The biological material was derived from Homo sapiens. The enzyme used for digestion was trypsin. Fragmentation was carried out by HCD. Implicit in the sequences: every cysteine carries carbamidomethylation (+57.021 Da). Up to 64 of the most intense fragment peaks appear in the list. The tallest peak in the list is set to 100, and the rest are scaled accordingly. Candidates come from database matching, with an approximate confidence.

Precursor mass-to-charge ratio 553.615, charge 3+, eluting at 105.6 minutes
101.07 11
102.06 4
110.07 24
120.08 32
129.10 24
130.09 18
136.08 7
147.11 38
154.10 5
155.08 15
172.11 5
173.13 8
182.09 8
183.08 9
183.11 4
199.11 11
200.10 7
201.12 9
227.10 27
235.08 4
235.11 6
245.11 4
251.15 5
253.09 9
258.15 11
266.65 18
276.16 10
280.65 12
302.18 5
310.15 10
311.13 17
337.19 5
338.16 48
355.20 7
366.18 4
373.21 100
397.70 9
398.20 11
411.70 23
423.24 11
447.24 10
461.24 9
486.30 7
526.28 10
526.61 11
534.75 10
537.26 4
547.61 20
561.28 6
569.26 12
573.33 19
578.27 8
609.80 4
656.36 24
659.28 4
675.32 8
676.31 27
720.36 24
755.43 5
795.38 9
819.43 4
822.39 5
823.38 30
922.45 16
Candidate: QAQLHDFVM[Oxidation]SLPEK
Certainty: confident
Alternatives: none close
Mods: oxidation on M9
Formula: C73H115N19O23S
Calculated mass: 1657.8134 Da
Species: Homo sapiens
Residues whose order the peaks leave open: Q1-A2, Q3-L4, H5-F7
Peak labels: [(373.21, "y3"), (338.16, "b6-H2O 2+"), (147.11, "y1"), (120.08, "immonium F"), (823.38, "b7-NH3"), (227.10, "int(PE)"), (676.31, "b6-NH3"), (129.10, "y1-H2O"), (656.36, "y6-CH4SO"), (720.36, "y6"), (110.07, "immonium H"), (411.70, "b7-H2O 2+"), (547.61, "prec-H2O 3+"), (573.33, "y5"), (130.09, "y1-NH3"), (311.13, "b3-NH3"), (922.45, "b8-NH3"), (280.65, "b5-H2O 2+"), (199.11, "int(PE-CO)"), (258.15, "y2-H2O"), (423.24, "b4-H2O"), (101.07, "a1"), (534.75, "b9-H2O 2+"), (310.15, "b3-H2O"), (276.16, "y2"), (201.12, "int(SL)"), (183.08, "b2-NH3"), (253.09, "int(HD)"), (461.24, "b8-H2O 2+"), (173.13, "int(SL-CO)"), (182.09, "b2-H2O"), (675.32, "b6-H2O"), (578.27, "b10-H2O 2+"), (200.10, "b2"), (486.30, "y4"), (355.20, "y3-H2O"), (561.28, "b5-NH3"), (172.11, "a2"), (251.15, "int(LH)"), (822.39, "b7-H2O"), (755.43, "y7-CH4SO"), (102.06, "immonium E"), (235.08, "int(M[Oxidation]S)"), (366.18, "int(LHD)"), (819.43, "y7"), (183.11, "int(SL-H2O)"), (609.80, "y10 2+")]